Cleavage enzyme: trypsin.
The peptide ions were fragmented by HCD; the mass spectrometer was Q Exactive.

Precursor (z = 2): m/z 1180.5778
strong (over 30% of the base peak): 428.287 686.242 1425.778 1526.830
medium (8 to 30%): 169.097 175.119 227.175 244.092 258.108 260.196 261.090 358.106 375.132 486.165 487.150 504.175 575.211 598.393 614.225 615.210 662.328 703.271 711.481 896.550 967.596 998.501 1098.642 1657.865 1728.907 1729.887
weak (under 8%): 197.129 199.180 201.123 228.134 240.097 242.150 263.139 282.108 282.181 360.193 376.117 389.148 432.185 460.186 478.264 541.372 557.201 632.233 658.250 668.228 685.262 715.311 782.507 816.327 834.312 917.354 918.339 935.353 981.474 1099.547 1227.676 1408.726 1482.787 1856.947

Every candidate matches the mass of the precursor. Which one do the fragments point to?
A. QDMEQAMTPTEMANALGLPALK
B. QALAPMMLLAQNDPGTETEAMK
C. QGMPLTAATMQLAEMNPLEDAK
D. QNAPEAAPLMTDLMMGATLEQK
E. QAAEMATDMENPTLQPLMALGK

The answer is A. Matched b and y fragment ions: 22 for A, 0 for B, 0 for C, 0 for D and 0 for E.

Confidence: 90%
Fragment annotation: 169.10 internal-PA, 240.10 internal-EQ-H2O, 242.15 internal-ALG, 244.09 b2, 258.11 internal-EQ, 260.20 y2, 261.09 internal-ME, 282.18 internal-LPA, 358.11 b3-NH3, 375.13 b3, 376.12 internal-DME, 389.15 internal-MEQ, 428.29 y4, 460.19 internal-MEQA, 486.17 b4-H2O, 487.15 b4-NH3, 504.18 b4, 541.37 y5, 598.39 y6, 614.23 b5-H2O, 615.21 b5-NH3, 632.23 b5, 685.26 b6-H2O, 686.24 b6-NH3, 703.27 b6, 711.48 y7, 782.51 y8, 834.31 b7, 896.55 y9, 917.35 b8-H2O, 918.34 b8-NH3, 935.35 b8, 967.60 y10, 1098.64 y11, 1227.68 y12, 1425.78 y14, 1526.83 y15, 1657.87 y16, 1728.91 y17, 1856.95 y18